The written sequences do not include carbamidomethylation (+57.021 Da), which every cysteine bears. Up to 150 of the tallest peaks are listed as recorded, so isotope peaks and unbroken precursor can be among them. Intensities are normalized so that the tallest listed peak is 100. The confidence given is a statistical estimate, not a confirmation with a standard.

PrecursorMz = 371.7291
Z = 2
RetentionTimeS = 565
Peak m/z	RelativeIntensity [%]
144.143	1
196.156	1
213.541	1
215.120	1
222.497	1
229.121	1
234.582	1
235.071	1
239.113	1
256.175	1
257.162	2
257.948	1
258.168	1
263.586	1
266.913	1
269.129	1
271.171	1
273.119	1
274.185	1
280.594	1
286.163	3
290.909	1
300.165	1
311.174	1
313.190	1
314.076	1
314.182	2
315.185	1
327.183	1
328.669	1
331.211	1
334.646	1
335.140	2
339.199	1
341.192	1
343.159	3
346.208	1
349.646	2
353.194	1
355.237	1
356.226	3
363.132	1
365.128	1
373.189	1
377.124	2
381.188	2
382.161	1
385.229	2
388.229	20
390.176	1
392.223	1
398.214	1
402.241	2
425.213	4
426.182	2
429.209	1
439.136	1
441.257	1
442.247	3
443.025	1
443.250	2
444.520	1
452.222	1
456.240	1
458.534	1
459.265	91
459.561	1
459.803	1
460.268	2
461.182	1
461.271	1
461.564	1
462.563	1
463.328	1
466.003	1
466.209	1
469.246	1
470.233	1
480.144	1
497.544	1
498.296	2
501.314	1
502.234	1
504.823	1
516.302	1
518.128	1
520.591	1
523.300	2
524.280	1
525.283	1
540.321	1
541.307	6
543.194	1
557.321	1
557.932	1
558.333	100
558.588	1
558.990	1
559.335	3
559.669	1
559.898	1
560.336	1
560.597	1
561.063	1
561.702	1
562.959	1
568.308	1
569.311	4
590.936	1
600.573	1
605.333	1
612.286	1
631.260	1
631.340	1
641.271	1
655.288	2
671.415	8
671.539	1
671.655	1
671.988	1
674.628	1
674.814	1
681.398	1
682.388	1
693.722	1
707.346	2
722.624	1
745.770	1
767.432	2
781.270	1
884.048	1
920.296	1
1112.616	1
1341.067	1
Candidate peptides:
* ALVAGGVR 0.99
Calculated mass: 741.4497 Da
Mass error: -8.2 ppm
Order not shown by the fragments: V7-R8
Annotated peaks: 274.185 y2 | 331.211 y3 | 388.229 y4 | 459.265 y5 | 558.333 y6 | 671.415 y7 | 355.237 b4 | 256.175 y2-H2O | 257.162 y2-NH3 | 314.182 y3-NH3 | 541.307 y6-NH3 | 258.168 y2-NH3 isotope | 315.185 y3-NH3 isotope | 460.268 y5 isotope | 461.271 y5 2nd isotope | 559.335 y6 isotope | 560.336 y6 2nd isotope

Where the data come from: The protease here was trypsin. Acquired on timsTOF Pro.